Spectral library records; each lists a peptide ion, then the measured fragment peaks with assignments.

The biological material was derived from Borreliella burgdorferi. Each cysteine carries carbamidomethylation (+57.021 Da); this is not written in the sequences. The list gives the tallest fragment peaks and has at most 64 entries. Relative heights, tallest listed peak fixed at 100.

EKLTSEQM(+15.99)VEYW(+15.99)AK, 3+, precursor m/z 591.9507
101.071	12	imm. Q
102.055	15	a1
110.071	37	?
120.081	24	?
129.102	100	y1-H2O
130.086	18	y1-NH3
136.076	47	imm. Y
147.113	31	y1
167.082	7	?
169.134	7	?
175.087	18	?
175.119	17	?
187.144	35	?
197.129	8	?
200.140	7	y2-H2O
201.123	9	y2-NH3
212.103	8	?
215.139	18	?
216.098	12	?
217.082	7	?
218.150	18	y2
223.108	16	?
226.119	8	?
228.113	9	?
240.135	28	b2-H2O
247.108	7	?
251.103	10	?
256.109	11	?
258.145	11	b2
353.219	10	b3-H2O
358.209	16	?
367.273	7	?
368.274	19	?
371.229	11	b3
373.220	12	?
381.214	9	?
402.215	43	y3-H2O
409.293	22	?
410.296	95	?
420.225	9	y3
454.267	11	b4-H2O
478.268	9	?
533.262	7	?
575.282	15	?
583.289	24	y4
597.779	11	?
647.315	17	?
694.323	11	y5-H2O
705.331	12	?
712.331	40	y5
719.335	7	?
765.907	12	?
766.418	7	?
777.351	11	?
798.401	10	b7-H2O
811.401	34	y6
816.418	8	b7
834.377	9	?
852.467	10	?
894.436	10	y7-CH4SO
933.446	10	?
958.434	10	y7
963.450	7	b8
1116.546	9	?
Confidence in the match: very high

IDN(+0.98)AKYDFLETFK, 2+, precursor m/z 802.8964
102.055	18	imm. E
110.071	21	?
120.081	31	imm. F
129.102	100	y1-H2O
130.086	17	y1-NH3
136.076	81	imm. Y
147.113	43	y1
157.134	7	?
159.077	9	?
173.056	13	?
173.129	17	?
183.113	11	?
185.128	8	?
200.139	10	AK internal
201.124	18	a2
207.113	12	?
215.140	7	?
229.118	13	b2
260.197	15	?
284.161	15	?
294.182	17	y2
315.204	8	?
379.246	8	?
395.230	17	y3
415.257	9	?
474.329	8	?
486.293	8	?
524.273	7	y4
561.362	31	?
595.810	17	y9(2+)
631.330	17	y10(2+)
674.446	31	?
688.843	15	y11(2+)
745.483	41	?
746.355	10	y12(2+)
783.896	9	?
784.424	16	y6
794.393	7	?
865.891	11	?
899.452	32	y7
908.546	26	?
920.910	7	?
928.921	25	?
933.492	8	?
937.925	18	?
968.438	11	b8
972.462	10	?
980.466	15	?
985.463	17	?
985.960	25	?
994.466	30	?
1020.516	9	?
1036.605	16	?
1044.509	10	y8-H2O
1051.004	9	?
1062.517	63	y8
1107.645	11	?
1115.041	9	?
1137.066	7	?
1150.550	8	?
1190.609	18	y9
1261.654	7	y10
1376.676	8	y11
1478.702	8	?
Confidence in the match: very high